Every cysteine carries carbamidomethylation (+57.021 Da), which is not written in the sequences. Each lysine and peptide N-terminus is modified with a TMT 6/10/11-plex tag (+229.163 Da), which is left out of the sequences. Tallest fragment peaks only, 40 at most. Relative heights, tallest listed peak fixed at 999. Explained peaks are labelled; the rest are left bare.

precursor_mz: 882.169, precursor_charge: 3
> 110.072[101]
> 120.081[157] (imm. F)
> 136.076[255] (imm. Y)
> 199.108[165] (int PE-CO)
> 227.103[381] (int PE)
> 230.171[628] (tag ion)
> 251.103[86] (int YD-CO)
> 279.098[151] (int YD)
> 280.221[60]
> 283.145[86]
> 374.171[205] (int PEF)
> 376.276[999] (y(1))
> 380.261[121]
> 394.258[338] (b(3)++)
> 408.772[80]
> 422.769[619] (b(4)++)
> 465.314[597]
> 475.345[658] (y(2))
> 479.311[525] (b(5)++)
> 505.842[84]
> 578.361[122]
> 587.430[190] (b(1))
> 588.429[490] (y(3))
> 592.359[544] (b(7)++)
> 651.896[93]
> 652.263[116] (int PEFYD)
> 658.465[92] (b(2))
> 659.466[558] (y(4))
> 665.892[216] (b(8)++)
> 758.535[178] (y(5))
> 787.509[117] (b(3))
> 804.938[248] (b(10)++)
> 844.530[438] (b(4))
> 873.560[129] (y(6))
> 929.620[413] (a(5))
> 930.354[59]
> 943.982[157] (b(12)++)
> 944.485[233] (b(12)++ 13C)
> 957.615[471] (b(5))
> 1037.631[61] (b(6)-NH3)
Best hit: KAEGIPEFYDYDVALVK (high, 99%)
Chemical formula: C116[13C]12H197N22[15N]3O34 | Bond coverage: 14 of 16 | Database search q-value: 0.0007 | Precursor neutral mass: 2643.485 Da | Order not fixed by the main ion series: P6-E7, Y9-D10

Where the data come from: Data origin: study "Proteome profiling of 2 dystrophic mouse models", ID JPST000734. Taxon: Mus musculus. Sample details: strain: C57BL/6 background; material: tibialis anterior muscle; health: mixed: healthy and Duchenne muscular dystrophy models; time: 80 weeks of age; multiplexed genotypes: wild type, mdx, mdx52 (3 mice each); fraction: IEF fraction 41. Enzymatic digestion was performed using trypsin. Instrument: Q Exactive (fragmentation by HCD).